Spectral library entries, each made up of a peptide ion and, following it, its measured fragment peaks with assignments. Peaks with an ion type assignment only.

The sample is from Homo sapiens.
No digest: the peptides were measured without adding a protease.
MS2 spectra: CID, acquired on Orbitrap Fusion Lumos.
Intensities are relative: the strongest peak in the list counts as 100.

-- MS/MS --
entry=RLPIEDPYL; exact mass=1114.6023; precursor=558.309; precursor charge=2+
392.218 ... 78 y3, 411.228 ... 42 b7(2+), 480.327 ... 15 b4, 492.766 ... 71 b8(2+), 507.245 ... 46 y4
609.372 ... 70 b5, 724.398 ... 100 b6, 821.447 ... 12 b7, 846.426 ... 14 y7, 984.515 ... 96 b8
ID confidence: 0.99

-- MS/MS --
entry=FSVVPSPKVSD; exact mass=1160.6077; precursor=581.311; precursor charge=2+
235.108 ... 1 b2, 286.176 ... 1 internal-SVV, 316.165 ... 16 b3-18, 334.176 ... 7 b3, 405.249 ... 20 a4
415.232 ... 3 b4-18, 433.244 ... 30 b4, 514.791 ... 1 b10(2+), 545.294 ... 3 y5, 711.368 ... 1 y7-18
729.378 ... 100 y7, 828.446 ... 9 y8, 927.510 ... 2 y9, 941.543 ... 3 b9
ID confidence: 0.99

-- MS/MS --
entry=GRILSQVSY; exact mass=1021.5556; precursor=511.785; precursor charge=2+
182.081 ... 26 y1, 187.107 ... 3 internal-VS, 251.102 ... 6 y2-18, 269.113 ... 53 y2, 350.171 ... 2 y3-18
368.181 ... 10 y3, 377.731 ... 5 b7(2+), 412.242 ... 12 b8-18(2+), 421.248 ... 39 b8(2+), 440.297 ... 23 b4
496.238 ... 4 y4, 527.329 ... 6 b5, 583.273 ... 14 y5, 655.389 ... 19 b6, 696.356 ... 2 y6
754.457 ... 100 b7, 809.441 ... 2 y7, 823.476 ... 4 b8-18, 841.489 ... 66 b8
ID confidence: 0.99